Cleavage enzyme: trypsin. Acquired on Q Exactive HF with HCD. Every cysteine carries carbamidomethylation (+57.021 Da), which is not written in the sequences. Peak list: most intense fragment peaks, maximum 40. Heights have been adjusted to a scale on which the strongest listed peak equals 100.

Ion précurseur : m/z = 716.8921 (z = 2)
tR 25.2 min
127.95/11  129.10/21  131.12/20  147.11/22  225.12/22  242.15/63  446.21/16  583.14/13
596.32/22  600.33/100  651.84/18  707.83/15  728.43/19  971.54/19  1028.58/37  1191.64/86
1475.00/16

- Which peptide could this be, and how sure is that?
  IQYGGSVKPENIK (high, 99%)

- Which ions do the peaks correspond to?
  - 600.33: y_5
- 1191.64: y_11
- 242.15: b_2
- 1028.58: y_10
- 596.32: y_11 2+
- 147.11: y_1
- 225.12: b_2-NH3
- 129.10: y_1-H2O
- 728.43: y_6
- 971.54: y_9
- 651.84: y_12-NH3 2+

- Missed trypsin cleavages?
  None present.

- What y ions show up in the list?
  y1, y5, y6, y9, y10 and y11.

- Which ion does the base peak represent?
  m/z 600.33 is assigned as y_5, that is, the last 5 residues (PENIK), charge 1+.

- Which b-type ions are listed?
  b2.